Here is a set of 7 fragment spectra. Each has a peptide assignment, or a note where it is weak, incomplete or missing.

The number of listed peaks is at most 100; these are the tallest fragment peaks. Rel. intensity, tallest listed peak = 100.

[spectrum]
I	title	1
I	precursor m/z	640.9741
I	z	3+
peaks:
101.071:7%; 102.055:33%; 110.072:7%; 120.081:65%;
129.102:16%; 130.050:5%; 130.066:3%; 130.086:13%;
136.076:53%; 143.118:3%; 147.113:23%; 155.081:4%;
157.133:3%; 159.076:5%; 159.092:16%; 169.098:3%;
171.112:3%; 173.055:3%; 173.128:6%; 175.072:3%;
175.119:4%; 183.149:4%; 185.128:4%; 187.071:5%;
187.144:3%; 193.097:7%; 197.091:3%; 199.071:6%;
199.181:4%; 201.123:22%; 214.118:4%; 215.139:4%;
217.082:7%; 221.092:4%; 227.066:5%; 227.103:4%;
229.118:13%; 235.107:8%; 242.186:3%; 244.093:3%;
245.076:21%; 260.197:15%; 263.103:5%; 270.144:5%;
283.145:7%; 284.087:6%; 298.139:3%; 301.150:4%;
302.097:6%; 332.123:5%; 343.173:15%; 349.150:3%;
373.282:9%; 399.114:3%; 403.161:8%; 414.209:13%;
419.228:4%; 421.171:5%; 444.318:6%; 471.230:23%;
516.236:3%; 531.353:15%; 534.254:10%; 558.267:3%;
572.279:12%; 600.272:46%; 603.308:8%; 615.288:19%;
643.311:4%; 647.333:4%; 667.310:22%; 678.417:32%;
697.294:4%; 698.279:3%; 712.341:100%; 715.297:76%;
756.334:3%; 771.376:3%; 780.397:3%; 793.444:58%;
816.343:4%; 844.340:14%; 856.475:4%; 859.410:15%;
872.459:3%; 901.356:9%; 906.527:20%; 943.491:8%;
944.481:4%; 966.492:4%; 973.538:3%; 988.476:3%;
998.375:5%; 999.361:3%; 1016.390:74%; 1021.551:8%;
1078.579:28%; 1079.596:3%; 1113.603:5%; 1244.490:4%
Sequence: not identified

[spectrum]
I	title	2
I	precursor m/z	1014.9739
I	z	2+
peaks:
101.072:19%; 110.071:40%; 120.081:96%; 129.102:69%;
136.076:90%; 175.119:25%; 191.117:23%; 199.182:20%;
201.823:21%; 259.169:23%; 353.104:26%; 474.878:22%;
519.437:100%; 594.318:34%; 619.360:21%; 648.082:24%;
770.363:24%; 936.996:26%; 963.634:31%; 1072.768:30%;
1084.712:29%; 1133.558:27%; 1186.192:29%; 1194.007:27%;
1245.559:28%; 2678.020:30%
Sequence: no peptide assigned

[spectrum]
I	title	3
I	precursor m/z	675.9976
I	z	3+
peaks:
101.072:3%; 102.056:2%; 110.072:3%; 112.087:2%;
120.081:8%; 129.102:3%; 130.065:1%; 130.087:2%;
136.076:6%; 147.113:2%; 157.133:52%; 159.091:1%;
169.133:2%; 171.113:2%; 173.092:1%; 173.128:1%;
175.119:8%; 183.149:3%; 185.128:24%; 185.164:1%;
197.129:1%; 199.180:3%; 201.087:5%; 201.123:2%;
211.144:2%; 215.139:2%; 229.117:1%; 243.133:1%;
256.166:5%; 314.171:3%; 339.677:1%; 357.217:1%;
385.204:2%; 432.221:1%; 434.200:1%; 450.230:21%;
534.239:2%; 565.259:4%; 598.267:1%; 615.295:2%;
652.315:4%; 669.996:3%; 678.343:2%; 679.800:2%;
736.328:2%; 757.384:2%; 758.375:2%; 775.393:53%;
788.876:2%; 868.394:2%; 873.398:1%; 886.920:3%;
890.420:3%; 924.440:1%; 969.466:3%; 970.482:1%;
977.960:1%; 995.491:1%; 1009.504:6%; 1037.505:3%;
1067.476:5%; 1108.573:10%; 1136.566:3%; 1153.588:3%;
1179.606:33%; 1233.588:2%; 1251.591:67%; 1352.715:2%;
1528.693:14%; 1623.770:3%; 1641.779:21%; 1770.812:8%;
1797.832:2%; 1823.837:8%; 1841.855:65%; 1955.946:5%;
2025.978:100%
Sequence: no confident match

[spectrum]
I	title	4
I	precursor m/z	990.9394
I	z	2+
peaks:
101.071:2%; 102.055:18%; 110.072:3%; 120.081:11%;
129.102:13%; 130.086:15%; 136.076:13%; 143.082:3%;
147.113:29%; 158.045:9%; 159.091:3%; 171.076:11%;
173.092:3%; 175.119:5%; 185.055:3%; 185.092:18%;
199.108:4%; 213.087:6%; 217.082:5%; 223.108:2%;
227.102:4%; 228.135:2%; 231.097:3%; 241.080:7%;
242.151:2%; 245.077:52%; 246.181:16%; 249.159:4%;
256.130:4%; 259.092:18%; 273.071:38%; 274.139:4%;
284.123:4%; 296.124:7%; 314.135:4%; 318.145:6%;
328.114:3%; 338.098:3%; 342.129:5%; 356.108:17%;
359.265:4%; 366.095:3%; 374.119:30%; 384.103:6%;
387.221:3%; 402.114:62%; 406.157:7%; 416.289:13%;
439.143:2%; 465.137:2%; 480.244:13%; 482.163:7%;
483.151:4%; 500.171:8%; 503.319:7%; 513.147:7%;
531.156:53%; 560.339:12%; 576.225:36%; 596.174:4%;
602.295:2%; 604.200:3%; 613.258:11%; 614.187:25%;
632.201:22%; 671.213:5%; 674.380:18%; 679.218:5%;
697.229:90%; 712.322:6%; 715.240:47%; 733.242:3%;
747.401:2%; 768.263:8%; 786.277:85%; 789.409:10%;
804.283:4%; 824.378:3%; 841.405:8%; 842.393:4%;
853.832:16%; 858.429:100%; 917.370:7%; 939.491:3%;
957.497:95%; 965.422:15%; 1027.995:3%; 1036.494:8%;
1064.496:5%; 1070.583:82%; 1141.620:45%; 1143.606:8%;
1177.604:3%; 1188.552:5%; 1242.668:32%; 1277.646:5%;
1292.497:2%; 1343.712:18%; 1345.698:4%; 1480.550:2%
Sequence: no peptide assigned

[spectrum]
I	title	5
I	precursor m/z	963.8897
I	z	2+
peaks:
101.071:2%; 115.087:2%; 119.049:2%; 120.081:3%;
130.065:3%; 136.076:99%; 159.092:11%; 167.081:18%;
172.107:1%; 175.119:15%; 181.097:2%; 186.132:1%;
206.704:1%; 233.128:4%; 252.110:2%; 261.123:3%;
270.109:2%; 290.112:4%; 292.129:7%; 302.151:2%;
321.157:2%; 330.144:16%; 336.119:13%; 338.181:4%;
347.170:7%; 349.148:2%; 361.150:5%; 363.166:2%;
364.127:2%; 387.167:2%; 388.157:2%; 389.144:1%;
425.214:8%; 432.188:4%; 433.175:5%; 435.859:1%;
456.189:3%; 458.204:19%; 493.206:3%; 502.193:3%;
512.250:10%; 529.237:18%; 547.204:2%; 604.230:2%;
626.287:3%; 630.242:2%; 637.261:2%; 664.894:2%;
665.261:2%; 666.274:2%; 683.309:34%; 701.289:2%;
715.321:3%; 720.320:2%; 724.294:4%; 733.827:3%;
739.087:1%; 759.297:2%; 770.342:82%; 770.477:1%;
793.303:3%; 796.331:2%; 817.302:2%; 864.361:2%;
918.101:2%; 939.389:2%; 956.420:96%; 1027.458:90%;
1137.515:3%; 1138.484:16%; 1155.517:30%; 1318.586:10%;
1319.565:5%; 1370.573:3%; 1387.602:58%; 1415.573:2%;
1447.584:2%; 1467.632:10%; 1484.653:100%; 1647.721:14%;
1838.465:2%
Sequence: no reliable match

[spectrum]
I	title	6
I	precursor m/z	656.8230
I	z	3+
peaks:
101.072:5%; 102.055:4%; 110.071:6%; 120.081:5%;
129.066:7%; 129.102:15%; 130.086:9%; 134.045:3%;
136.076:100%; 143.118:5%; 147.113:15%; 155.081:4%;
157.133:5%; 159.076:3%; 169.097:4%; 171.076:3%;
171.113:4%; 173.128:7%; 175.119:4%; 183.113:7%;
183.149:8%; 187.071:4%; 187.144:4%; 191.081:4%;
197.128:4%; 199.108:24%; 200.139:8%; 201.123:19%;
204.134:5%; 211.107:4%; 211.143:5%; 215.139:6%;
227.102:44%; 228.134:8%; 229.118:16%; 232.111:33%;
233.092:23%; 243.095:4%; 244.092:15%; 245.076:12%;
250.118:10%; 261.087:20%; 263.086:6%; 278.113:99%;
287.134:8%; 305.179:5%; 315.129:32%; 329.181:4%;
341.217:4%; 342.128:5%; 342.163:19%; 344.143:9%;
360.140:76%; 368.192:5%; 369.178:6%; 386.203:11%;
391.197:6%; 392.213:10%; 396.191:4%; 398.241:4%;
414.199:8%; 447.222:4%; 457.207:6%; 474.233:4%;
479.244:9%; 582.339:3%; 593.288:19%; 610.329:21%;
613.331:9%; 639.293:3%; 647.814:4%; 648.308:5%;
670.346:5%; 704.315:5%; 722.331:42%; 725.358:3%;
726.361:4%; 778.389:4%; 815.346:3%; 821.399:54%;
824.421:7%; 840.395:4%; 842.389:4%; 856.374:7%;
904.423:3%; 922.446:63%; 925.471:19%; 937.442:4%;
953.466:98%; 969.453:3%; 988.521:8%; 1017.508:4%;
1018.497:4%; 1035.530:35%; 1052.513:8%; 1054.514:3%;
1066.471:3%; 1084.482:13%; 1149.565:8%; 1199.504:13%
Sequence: unknown

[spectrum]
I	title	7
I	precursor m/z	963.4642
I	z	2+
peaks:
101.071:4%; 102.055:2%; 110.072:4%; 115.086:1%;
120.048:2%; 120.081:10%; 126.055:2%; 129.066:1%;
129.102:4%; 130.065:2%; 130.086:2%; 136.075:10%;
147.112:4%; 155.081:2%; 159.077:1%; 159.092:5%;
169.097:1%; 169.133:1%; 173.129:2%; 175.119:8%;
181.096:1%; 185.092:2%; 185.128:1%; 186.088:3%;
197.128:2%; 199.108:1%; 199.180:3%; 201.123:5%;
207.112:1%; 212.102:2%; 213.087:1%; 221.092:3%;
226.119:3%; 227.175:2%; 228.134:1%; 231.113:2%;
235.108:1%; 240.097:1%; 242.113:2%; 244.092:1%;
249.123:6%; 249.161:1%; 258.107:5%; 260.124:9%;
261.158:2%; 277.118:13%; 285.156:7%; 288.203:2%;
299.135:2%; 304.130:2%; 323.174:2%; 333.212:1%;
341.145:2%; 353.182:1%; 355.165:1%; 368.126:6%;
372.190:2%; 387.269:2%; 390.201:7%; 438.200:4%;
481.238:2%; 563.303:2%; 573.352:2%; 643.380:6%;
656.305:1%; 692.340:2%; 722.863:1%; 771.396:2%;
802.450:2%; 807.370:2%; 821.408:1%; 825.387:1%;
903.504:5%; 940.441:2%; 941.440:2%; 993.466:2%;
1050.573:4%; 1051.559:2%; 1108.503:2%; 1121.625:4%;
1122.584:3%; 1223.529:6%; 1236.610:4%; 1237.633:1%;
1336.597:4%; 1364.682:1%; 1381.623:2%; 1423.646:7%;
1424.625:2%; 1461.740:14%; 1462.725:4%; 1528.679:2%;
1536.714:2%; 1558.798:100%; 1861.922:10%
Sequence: EFLISLDDSVDETESVK
ID confidence: 0.99
Alternatives: none close
Elemental formula: C83H132N18O34; Source protein: Serrate RNA effector molecule homolog (srrt, Q66I22); Location: 158-174; Species: Danio rerio
Interpreted peaks: b2 at 277.12, F immonium at 120.08, y13 at 1423.65, b3 at 390.20, y11 at 1223.53, a2 at 249.12, y1-H2O at 129.10, y1 at 147.11, y12 at 1336.60, y1-NH3 at 130.09, b3-H2O at 372.19, a1 at 102.06, y7 at 807.37, y6 at 692.34, y10 at 1108.50, y9 at 993.47, y5 at 563.30, y14 at 1536.71, y3 at 333.21

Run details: The origin of the sample is Danio rerio. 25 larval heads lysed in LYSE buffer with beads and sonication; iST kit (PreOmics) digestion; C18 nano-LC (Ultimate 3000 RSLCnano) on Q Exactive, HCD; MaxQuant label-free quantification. The sample: material: larval heads. Proteolytic enzyme: trypsin. The instrument used was Q Exactive. Peaks come from MaxQuant's processed lists, in which most multiply charged fragments are given as 1+.